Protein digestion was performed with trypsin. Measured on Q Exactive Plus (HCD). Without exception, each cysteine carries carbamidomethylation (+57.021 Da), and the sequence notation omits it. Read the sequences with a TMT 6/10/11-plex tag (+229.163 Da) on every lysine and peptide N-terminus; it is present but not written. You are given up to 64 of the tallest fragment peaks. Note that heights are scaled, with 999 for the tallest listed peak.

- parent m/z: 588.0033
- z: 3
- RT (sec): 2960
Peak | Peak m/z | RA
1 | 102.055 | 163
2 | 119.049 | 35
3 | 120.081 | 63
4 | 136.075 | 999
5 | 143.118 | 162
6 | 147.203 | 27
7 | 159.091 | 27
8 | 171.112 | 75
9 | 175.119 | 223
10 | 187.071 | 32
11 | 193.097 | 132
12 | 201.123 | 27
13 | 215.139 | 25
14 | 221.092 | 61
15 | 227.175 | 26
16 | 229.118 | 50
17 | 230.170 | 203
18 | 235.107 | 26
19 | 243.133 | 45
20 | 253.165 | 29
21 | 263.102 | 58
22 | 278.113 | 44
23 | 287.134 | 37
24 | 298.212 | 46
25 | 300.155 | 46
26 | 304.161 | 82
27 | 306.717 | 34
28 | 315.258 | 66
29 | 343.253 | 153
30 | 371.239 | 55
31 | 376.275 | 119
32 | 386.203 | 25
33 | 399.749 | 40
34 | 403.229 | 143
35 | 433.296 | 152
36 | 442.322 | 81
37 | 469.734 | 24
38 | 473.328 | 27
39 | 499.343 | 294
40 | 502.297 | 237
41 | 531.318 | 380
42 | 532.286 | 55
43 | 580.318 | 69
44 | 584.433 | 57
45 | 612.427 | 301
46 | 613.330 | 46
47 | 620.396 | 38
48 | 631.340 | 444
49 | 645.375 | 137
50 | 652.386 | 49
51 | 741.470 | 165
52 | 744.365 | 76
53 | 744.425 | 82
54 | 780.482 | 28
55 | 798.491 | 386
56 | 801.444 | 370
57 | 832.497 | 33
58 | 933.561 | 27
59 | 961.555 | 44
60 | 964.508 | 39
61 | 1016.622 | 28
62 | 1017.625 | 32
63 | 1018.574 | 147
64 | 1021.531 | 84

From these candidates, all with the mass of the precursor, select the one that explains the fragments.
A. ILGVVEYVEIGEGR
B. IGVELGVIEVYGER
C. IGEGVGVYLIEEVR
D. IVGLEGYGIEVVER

D
b and y ions that find a matching peak: 3 for A, 8 for B, 3 for C and 17 for D.

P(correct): 99%
Annotated peaks:
mz,ion
102.06,E immonium
136.08,Y immonium
143.12,int(GL-CO)
171.11,int(GL)
175.12,y1
187.07,int(EG)
193.10,int(GY-CO)
201.12,int(EV-CO)
215.14,int(LE-CO)
221.09,int(GY)
229.12,int(EV)
230.17,whole tag
243.13,int(LE)
278.11,int(GYG)
287.13,y2-NH3
300.16,int(GLE)
304.16,y2
315.26,a1
343.25,b1
386.20,y3-NH3
403.23,y3
442.32,b2
499.34,b3
502.30,y4
584.43,a4
612.43,b4
613.33,y5-H2O
631.34,y5
741.47,b5
744.43,y6
780.48,b6-H2O
798.49,b6
801.44,y7
933.56,a7
961.56,b7
964.51,y8
1018.57,b8
1021.53,y9